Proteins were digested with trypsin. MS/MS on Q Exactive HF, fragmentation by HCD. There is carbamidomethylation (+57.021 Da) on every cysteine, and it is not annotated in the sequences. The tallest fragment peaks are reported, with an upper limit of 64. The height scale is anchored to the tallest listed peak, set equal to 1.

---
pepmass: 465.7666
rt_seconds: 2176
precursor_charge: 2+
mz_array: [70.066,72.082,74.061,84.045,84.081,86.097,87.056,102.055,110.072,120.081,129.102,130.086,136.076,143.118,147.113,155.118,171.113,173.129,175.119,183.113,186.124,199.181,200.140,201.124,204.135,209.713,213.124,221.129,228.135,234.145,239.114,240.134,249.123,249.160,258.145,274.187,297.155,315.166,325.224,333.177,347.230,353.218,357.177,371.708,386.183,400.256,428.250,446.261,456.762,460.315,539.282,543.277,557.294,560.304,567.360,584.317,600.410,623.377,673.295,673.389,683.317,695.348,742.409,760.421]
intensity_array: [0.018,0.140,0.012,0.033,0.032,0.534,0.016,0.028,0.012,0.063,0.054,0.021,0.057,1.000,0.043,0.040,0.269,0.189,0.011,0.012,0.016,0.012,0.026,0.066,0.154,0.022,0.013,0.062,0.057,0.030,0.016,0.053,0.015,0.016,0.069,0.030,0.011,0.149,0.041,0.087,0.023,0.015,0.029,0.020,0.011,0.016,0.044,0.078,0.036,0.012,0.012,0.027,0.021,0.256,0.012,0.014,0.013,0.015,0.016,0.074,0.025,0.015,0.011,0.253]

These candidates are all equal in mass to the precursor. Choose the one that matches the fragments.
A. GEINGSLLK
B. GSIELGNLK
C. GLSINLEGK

Option C: GLSINLEGK. A count of matched b and y ions gives 2 for A, 4 for B and 9 for C.

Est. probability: 0.99
Marked peaks:
y1: 147.113
y2: 204.135
y3: 333.177
y4: 446.261
y5: 560.304
y6: 673.389
y7: 760.421
b2: 171.113
b3: 258.145
y1-18: 129.102
y1-17: 130.086
y2-18: 186.124
y3-18: 315.166
y4-18: 428.250
y5-17: 543.277
y7-18: 742.409
y7-18(2+): 371.708
b3-18: 240.134
b4-18: 353.218
a2: 143.118
parent-18(2+): 456.762
LS-28 internal: 173.129
LS-18 internal: 183.113
IN-28 internal: 200.140
LS internal: 201.124
IN internal: 228.135
NLE internal: 357.177
E-18 immonium: 84.045
K-17 immonium: 84.081
L/I immonium: 86.097
N immonium: 87.056
E immonium: 102.055